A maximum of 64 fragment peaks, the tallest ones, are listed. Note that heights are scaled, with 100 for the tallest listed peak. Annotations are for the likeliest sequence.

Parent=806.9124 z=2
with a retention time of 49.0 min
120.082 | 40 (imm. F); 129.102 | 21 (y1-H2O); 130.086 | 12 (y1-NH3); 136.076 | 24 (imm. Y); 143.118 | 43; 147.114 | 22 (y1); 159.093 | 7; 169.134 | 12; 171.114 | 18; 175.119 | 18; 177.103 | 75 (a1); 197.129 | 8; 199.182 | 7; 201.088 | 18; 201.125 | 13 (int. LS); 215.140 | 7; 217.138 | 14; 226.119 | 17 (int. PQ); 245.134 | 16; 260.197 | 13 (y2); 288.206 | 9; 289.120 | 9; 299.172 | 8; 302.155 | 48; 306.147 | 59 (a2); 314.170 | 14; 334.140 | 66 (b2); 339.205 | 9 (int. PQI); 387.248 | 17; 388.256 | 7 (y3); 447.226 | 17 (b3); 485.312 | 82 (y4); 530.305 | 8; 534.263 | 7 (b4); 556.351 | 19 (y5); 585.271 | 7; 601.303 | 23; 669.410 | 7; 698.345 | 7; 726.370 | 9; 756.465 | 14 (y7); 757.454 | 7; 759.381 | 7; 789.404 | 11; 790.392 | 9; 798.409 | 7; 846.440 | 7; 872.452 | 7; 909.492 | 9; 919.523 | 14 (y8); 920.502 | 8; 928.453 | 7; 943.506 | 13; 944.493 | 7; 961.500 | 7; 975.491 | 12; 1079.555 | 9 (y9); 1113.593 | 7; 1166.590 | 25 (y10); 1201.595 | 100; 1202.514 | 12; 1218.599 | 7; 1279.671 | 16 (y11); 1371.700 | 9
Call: [+57.0215]-FELSC[+57.0215]YSLAPQIK
Reliability: likely
Lower-ranked matches: FE[+57.0215]LSC[+57.0215]YSLAPQIK [long shot]
Measured neutral mass: 1611.810 Da

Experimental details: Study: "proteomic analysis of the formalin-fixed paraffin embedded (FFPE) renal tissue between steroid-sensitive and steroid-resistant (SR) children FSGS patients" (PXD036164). Sample organism: Homo sapiens. Sample conditions: material: kidney biopsy, formalin-fixed paraffin-embedded; clinical group: focal segmental glomerulosclerosis (children). The protein sample was treated with trypsin for digestion. Precursors were fragmented using HCD; instrument: Q Exactive HF.